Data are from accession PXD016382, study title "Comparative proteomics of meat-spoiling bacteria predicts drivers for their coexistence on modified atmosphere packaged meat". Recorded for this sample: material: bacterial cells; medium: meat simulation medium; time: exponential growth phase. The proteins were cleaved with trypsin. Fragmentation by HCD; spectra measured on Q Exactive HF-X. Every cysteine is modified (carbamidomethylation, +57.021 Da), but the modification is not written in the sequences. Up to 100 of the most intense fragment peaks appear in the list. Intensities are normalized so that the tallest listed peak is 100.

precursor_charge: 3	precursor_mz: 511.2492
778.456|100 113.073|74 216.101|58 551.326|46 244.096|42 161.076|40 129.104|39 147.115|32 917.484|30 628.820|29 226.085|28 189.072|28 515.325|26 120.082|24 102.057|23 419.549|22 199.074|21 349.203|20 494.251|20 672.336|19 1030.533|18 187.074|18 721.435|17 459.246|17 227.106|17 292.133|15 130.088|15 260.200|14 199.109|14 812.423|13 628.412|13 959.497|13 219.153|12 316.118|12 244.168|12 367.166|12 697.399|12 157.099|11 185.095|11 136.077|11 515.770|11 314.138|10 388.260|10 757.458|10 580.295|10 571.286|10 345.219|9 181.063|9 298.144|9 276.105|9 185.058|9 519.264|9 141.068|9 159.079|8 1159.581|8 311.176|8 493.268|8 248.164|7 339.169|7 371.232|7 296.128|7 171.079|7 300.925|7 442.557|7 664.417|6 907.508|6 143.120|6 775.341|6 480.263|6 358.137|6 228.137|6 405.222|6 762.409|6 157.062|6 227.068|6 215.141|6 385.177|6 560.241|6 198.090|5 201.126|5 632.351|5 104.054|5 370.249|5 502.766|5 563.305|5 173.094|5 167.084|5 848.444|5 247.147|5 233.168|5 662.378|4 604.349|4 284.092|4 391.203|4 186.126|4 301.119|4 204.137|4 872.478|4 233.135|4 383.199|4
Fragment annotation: y1 147.115 | y2 248.164 | y6 697.399 | y6++ 349.203 | y7 812.423 | y8 959.497 | y9 1030.533 | y9++ 515.770 | y10 1159.581 | y10++ 580.295 | y11++ 628.820 | y11+++ 419.549 | y12++ 672.336 | b2 189.072 | b3 276.105 | y1-H2O 129.104 | y1-NH3 130.088 | y10-H2O++ 571.286 | a2 161.076 | internal-SPE-H2O 296.128 | internal-PEA 298.144 | internal-SPE 314.138 | internal-SPEA 385.177 | internal-PEAFD 560.241 | imm(E) 102.057 | imm(M) 104.054 | imm(F) 120.082 | imm(Y) 136.077
Best match: GMSPEAFDGKYTTK - confident, 99%
Modifications: none; Monoisotopic mass: 1530.7024 Da; Precursor mass error: +15.2 ppm; Intensity explained: 33%; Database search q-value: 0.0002